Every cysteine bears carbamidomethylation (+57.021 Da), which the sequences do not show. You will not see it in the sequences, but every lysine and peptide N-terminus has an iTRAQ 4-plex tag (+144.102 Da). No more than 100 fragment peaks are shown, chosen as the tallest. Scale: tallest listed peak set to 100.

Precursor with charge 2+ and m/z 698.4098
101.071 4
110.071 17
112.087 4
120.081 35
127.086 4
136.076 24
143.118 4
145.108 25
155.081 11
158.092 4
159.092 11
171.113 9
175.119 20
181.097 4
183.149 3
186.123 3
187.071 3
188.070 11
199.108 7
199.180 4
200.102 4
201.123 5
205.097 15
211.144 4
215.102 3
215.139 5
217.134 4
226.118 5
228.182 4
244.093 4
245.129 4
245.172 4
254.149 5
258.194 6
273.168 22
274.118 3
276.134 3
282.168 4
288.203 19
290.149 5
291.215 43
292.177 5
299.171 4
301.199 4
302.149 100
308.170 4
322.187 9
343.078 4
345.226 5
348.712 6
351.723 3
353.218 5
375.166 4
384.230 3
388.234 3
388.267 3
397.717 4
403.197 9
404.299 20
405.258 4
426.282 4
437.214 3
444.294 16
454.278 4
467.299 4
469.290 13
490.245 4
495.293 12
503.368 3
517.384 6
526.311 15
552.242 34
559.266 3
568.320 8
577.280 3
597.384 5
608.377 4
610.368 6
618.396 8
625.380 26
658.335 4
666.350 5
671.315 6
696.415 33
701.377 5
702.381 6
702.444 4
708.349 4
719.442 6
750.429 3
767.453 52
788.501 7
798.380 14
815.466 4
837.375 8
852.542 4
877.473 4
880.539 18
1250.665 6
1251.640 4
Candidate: QPVGVAAIITPW, confident, 99%
PTMs: only the fixed ones; Formula: C64[13C]3H106N15[15N]O16; Precursor error: +0.5 ppm; Explained intensity: 40%; Backbone bonds with an ion: 10 of 11; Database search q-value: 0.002; Protein match: Succinate-semialdehyde dehydrogenase, mitochondrial (Aldh5a1, Q8BWF0); Taxon: Mus musculus; Neutral mass: 1394.805 Da; Peptide ends: one end was not made by the enzyme
Ion assignments:
205.097 y1
302.149 y2
403.197 y3
273.168 b1
469.290 b3
526.311 b4
625.380 b5
696.415 b6
767.453 b7
880.539 b8
750.429 b7-17
245.172 a1
597.384 a5
852.542 a8
254.149 internal PVG
299.171 internal GVAA
353.218 internal PVGV
495.293 internal PVGVAA
101.071 imm(Q)
159.092 imm(W)
145.108 intact tag

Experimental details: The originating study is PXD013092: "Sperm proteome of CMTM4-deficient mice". The sample material stems from Mus musculus. Sample conditions: material: sperm; itraq mix: Cmtm4 knockout and wild type. Protease for the digest: trypsin. The instrument used was Q Exactive.